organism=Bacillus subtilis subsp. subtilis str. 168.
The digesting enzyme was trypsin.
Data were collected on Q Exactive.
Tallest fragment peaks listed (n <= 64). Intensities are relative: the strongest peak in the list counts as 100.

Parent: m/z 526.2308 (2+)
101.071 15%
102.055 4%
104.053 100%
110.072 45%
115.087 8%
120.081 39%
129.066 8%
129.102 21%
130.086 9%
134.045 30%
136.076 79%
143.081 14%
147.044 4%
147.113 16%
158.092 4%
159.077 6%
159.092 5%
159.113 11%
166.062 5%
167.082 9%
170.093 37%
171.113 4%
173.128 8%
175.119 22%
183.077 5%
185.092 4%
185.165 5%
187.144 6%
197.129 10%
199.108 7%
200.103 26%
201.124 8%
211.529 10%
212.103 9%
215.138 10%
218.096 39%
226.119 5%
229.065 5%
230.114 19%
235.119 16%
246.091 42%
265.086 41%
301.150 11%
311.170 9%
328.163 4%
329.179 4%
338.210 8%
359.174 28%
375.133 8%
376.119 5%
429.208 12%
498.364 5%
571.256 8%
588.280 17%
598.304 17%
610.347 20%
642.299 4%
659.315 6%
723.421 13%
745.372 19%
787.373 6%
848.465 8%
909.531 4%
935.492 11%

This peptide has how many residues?
The peptide has 10 residues.

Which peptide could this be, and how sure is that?
NMITGAAQMD
Conf.: confident

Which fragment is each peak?
104.053 Imm-M | 246.091 b2 | 265.086 y2 | 218.096 a2 | 134.045 y1 | 359.174 b3 | 200.103 int GAA | 230.114 int TGA | 588.280 b6 | 101.071 Imm-Q | 301.150 int TGAA | 212.103 int TGA-H2O | 571.256 b6-NH3 | 375.133 y3-H2O | 659.315 b7 | 787.373 b8 | 229.065 b2-NH3 | 376.119 y3-NH3 | 642.299 b7-NH3 | 328.163 int GAAQ

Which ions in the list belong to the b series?
b2, b3, b6, b7 and b8.

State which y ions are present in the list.
y1 and y2.

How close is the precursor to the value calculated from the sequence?
From the calculated m/z, 526.2310, an error of -0.4 ppm follows.

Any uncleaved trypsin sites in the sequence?
No.